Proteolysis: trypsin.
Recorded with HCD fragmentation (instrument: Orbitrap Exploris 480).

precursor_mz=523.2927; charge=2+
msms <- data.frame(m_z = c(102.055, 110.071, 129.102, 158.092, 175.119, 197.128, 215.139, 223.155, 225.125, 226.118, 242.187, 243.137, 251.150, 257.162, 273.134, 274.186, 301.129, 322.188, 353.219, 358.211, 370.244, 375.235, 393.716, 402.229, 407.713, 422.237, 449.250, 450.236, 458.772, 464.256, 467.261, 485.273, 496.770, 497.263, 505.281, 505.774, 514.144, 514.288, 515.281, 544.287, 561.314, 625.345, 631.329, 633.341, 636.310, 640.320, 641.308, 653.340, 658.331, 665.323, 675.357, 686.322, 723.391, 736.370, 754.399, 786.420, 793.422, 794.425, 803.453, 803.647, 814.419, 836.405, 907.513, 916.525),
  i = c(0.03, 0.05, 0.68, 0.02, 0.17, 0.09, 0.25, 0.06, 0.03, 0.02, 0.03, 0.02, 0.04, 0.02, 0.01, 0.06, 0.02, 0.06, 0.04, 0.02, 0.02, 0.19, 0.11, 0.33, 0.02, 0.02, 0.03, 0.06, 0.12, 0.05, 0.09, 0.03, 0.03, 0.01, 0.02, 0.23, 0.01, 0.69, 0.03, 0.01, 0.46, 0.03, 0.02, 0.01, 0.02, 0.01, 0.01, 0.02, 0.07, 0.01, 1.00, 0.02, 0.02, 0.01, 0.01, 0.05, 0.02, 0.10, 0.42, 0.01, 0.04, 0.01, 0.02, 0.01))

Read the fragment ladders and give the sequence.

The neutral mass is 1044.571 Da for the 2+ precursor at m/z 523.2927.

From a start of water plus a proton (19.018), the y ions read from the C-terminal end:
y1 175.119: +156.101 = R
y2 274.186: +99.067 = V
y3 375.235: +101.049 = T
y4 561.314: +186.079 = W
y5 675.357: +114.043 = N
y6 803.453: +128.096 = K
MH+ exceeds the last y ion by 242.13, corresponding to a gap that could be E + L/I, or K + N

Reading, N- to C-terminus: [gap 242.13]KNWTVR (unresolved stretches are given as masses).

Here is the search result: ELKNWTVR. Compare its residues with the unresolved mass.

242.13 = EL (calculated 242.127)
Calculated mass 1044.572 Da; observed 1044.571 Da.

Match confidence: near certain
Peak identities: a1 at 102.055 | y1-NH3 at 158.092 | y1 at 175.119 | a2 at 215.139 | b2-H2O at 225.125 | int. LK at 242.187 | y2-NH3 at 257.162 | int. NW-CO at 273.134 | y2 at 274.186 | int. NW at 301.129 | b3-H2O at 353.219 | y3-NH3 at 358.211 | y3 at 375.235 | y6-NH3++ at 393.716 | y6++ at 402.229 | y7++ at 458.772 | b4-H2O at 467.261 | b4 at 485.273 | precursor-H2O++ at 514.288 | y4-NH3 at 544.287 | y4 at 561.314 | b5-H2O at 653.340 | y5-NH3 at 658.331 | y5 at 675.357 | y6-NH3 at 786.420 | y6 at 803.453